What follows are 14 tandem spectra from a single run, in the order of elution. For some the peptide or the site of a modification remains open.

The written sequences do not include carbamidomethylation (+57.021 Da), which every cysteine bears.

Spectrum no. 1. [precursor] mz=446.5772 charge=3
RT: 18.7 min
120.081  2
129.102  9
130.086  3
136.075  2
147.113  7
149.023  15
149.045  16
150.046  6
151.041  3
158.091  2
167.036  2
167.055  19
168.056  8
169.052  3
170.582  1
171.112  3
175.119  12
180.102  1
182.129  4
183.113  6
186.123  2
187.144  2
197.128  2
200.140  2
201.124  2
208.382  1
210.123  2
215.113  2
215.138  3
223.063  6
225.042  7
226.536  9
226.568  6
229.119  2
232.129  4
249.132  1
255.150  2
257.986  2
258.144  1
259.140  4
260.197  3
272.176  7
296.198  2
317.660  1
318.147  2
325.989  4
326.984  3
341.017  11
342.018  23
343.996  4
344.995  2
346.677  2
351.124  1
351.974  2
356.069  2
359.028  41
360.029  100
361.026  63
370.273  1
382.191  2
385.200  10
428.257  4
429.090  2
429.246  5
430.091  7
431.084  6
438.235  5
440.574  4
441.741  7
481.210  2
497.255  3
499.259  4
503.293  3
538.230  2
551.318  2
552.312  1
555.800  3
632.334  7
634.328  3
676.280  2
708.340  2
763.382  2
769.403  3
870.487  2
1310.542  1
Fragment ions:
| m/z | ion |
|---|---|
| 175.119 | y1 |
| 503.293 | y4 |
| 632.334 | y5 |
| 769.403 | y6 |
| 385.200 | y6^2+ |
| 441.741 | y7^2+ |
| 499.259 | y8^2+ |
| 555.800 | y9^2+ |
| 158.091 | y1-NH3 |
| 210.123 | b2-H2O |
| 438.235 | b4-H2O |
| 551.318 | b5-H2O |
| 552.312 | b5-NH3 |
| 200.140 | a2 |
| 440.574 | precursor-H2O^3+ |
Peptide candidates:
- QVLDIHEEAKR | 90%
Mods: none
Calculated monoisotopic mass: 1336.7099 Da
Bond coverage: 7 of 10
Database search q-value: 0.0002

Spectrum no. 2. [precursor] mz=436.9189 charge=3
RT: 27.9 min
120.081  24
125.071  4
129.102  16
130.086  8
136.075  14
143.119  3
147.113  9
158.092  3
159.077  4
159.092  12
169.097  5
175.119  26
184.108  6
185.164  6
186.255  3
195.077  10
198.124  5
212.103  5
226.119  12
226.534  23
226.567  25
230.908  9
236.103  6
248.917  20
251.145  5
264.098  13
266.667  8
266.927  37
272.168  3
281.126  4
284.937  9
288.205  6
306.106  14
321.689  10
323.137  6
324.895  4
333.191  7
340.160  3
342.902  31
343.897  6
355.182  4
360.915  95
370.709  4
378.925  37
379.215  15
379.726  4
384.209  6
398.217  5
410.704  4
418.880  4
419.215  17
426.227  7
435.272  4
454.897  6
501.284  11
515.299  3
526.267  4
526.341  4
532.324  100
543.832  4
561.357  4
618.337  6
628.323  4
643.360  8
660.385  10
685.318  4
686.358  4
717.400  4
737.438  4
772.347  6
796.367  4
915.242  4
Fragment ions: nothing assigned
Peptide candidates: unassigned

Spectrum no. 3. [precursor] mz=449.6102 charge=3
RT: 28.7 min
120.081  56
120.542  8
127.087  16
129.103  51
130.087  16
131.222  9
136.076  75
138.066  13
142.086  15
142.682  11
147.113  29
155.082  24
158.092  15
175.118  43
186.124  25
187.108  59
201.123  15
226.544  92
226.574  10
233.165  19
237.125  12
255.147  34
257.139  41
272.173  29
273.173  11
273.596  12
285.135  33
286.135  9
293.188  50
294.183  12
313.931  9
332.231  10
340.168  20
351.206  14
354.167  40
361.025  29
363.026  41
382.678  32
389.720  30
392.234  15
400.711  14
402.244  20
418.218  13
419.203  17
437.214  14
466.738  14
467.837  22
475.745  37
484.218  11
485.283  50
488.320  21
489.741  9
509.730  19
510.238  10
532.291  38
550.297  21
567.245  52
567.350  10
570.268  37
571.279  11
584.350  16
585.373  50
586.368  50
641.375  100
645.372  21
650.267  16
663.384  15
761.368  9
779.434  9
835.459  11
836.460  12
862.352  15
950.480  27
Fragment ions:
| m/z | ion |
|---|---|
| 147.113 | y1 |
| 332.231 | y3 |
| 488.320 | y5 |
| 585.373 | y6 |
| 293.188 | y6^2+ |
| 437.214 | b4 |
| 550.297 | b5 |
| 663.384 | b6 |
| 129.103 | y1-H2O |
| 130.087 | y1-NH3 |
| 419.203 | b4-H2O |
| 532.291 | b5-H2O |
| 645.372 | b6-H2O |
| 201.123 | a2 |
Peptide candidates:
- EVAHILVPGVGKK | 99%
Mods: none
Calculated monoisotopic mass: 1345.8082 Da
Bond coverage: 7 of 12
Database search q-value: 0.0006

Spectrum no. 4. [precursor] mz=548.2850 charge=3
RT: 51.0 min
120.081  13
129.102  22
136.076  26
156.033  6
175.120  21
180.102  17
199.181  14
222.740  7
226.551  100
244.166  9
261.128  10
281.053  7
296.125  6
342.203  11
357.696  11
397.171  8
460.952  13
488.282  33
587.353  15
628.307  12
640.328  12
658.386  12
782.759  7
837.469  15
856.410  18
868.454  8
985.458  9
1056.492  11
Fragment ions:
| m/z | ion |
|---|---|
| 175.120 | y1 |
| 488.282 | y4 |
| 587.353 | y5 |
| 658.386 | y6 |
| 628.307 | b6 |
| 856.410 | b8 |
| 985.458 | b9 |
| 1056.492 | b10 |
Peptide candidates:
- LGDRADLDEAVALER | 90%
Mods: none
Calculated monoisotopic mass: 1641.8322 Da
Bond coverage: 6 of 14
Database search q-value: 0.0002

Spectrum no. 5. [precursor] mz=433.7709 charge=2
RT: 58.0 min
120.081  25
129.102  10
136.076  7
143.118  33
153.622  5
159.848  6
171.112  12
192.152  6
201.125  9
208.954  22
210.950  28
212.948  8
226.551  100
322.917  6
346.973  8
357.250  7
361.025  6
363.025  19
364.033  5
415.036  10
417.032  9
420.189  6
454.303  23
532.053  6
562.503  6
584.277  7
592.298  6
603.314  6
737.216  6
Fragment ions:
| m/z | ion |
|---|---|
| 357.250 | y3 |
| 454.303 | y4 |
| 171.112 | b2 |
| 129.102 | y1-H2O |
| 143.118 | a2 |
Peptide candidates:
- GLELPPLK | 90%
Mods: none
Calculated monoisotopic mass: 865.5273 Da
Bond coverage: 3 of 7
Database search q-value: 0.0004

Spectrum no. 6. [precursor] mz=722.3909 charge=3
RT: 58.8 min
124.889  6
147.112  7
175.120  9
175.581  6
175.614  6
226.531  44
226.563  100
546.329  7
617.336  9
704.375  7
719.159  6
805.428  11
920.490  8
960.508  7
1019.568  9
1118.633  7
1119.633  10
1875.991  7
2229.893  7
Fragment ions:
| m/z | ion |
|---|---|
| 175.120 | y1 |
| 617.336 | y7 |
| 704.375 | y8 |
| 805.428 | y9 |
| 920.490 | b8 |
| 1019.568 | b9 |
| 1118.633 | b10 |
Peptide candidates:
- LLALNHEEVVIETSGSAGAVR | 90%
Mods: none
Calculated monoisotopic mass: 2164.1488 Da
Bond coverage: 7 of 20
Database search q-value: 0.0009

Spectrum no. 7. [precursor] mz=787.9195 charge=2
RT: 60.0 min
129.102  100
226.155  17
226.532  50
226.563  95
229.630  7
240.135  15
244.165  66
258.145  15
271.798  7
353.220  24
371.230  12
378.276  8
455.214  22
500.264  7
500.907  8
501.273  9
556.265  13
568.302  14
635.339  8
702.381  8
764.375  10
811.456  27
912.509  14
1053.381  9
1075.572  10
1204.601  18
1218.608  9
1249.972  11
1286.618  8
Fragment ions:
| m/z | ion |
|---|---|
| 244.165 | y2 |
| 811.456 | y7 |
| 912.509 | y8 |
| 1075.572 | y9 |
| 1204.601 | y10 |
| 258.145 | b2 |
| 371.230 | b3 |
| 500.264 | b4 |
| 764.375 | b6 |
| 1218.608 | b10 |
| 129.102 | y1-H2O |
| 226.155 | y2-H2O |
| 240.135 | b2-H2O |
| 353.220 | b3-H2O |
| 455.214 | internal PVEE |
Peptide candidates:
- (ac)-SKLEYTPVEEIPK | 99%
Mods: acetylation on the N-terminus
Calculated monoisotopic mass: 1573.8239 Da
Bond coverage: 7 of 12
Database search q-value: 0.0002

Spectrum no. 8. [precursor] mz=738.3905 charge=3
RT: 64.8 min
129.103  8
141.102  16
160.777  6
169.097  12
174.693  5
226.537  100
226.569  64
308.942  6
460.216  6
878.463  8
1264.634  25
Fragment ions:
| m/z | ion |
|---|---|
| 1264.634 | y11 |
| 169.097 | b2 |
| 141.102 | a2 |
Peptide candidates:
- APPALDLSALPADEPTTHQLR | 60%
- other | 40%

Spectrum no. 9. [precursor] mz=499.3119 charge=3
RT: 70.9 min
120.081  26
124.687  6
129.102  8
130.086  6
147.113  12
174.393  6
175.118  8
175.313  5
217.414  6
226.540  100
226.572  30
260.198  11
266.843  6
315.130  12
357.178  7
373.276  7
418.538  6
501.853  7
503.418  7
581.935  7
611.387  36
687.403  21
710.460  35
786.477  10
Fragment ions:
| m/z | ion |
|---|---|
| 147.113 | y1 |
| 260.198 | y2 |
| 373.276 | y3 |
| 687.403 | y6 |
| 786.477 | y7 |
| 611.387 | b5 |
| 710.460 | b6 |
| 129.102 | y1-H2O |
| 130.086 | y1-NH3 |
| 315.130 | internal AQD |
| 357.178 | internal QDI |
Peptide candidates:
- IVRIEVVAQDILK | 99%
Mods: none
Calculated monoisotopic mass: 1494.9134 Da
Bond coverage: 6 of 12
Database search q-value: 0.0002

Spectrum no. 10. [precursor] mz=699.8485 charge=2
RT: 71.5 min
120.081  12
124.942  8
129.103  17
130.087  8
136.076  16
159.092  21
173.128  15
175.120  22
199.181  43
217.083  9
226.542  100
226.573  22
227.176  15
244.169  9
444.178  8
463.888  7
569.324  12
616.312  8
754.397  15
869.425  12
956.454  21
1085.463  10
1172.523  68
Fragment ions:
| m/z | ion |
|---|---|
| 175.120 | y1 |
| 754.397 | y6 |
| 869.425 | y7 |
| 956.454 | y8 |
| 1172.523 | y10 |
| 227.176 | b2 |
| 199.181 | a2 |
| 217.083 | internal SE |
| 120.081 | F immonium |
Peptide candidates:
- ILSESDADFFVR | 90%
Mods: none
Calculated monoisotopic mass: 1397.6827 Da
Bond coverage: 5 of 11
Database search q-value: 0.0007

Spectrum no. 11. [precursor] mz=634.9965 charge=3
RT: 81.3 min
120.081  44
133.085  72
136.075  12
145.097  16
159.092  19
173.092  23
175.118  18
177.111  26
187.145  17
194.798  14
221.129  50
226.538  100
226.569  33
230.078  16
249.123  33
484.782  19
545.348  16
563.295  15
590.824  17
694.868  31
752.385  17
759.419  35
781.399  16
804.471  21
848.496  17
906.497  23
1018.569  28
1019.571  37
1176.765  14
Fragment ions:
| m/z | ion |
|---|---|
| 175.118 | y1 |
| 563.295 | y5 |
| 804.471 | y7 |
| 1018.569 | y9 |
| 694.868 | y12^2+ |
| 173.092 | b2 |
| 145.097 | a2 |
| 159.092 | W immonium |
Peptide candidates:
- ATIDNPSWVDKLLMSGR | 90%
Mods: none
Calculated monoisotopic mass: 1901.9669 Da
Bond coverage: 6 of 16
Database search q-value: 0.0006

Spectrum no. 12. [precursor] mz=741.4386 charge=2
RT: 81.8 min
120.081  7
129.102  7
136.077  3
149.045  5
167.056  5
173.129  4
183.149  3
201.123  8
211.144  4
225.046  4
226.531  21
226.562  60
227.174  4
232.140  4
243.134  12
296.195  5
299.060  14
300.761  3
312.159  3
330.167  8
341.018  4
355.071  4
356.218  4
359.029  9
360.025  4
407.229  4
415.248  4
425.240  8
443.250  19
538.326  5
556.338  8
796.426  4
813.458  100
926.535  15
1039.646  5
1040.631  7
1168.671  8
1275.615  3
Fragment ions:
| m/z | ion |
|---|---|
| 232.140 | y2 |
| 813.458 | y8 |
| 407.229 | y8^2+ |
| 926.535 | y9 |
| 1039.646 | y10 |
| 1168.671 | y11 |
| 201.123 | b2 |
| 443.250 | b4 |
| 556.338 | b5 |
| 796.426 | y8-NH3 |
| 296.195 | b3-H2O |
| 425.240 | b4-H2O |
| 538.326 | b5-H2O |
| 173.129 | a2 |
| 183.149 | internal IP-CO |
| 211.144 | internal IP |
| 227.174 | internal LI |
| 243.134 | internal LE |
| 330.167 | internal SLE |
| 356.218 | internal LEL |
Peptide candidates:
- ISLELIPQGSLVGR | 90%
Mods: none
Calculated monoisotopic mass: 1480.8613 Da
Bond coverage: 6 of 13
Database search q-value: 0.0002

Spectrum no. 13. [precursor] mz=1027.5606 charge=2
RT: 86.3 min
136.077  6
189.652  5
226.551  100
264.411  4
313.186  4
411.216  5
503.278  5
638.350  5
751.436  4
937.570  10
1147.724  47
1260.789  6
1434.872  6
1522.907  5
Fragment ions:
| m/z | ion |
|---|---|
| 937.570 | y9 |
| 1147.724 | y11 |
| 1260.789 | y12 |
| 1434.872 | y14 |
Peptide candidates:
- STSGEASSSLPLPAVLTAPIR | 60%
- other | 40%

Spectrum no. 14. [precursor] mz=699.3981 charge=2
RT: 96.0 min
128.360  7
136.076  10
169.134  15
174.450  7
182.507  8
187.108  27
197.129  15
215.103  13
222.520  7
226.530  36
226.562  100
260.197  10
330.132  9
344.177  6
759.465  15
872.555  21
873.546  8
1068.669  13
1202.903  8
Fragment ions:
| m/z | ion |
|---|---|
| 260.197 | y2 |
| 759.465 | y7 |
| 872.555 | y8 |
| 1068.669 | y10 |
| 215.103 | b2 |
| 330.132 | b3 |
| 187.108 | a2 |
Peptide candidates:
- DVDPVLTAVEVLK | 90%
Mods: none
Calculated monoisotopic mass: 1396.7813 Da
Bond coverage: 5 of 12
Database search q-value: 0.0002

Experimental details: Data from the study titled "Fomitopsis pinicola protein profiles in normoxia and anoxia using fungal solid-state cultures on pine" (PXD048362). The sample is from Fomitopsis pinicola. Digestion: trypsin. Data were collected on Orbitrap Exploris 480.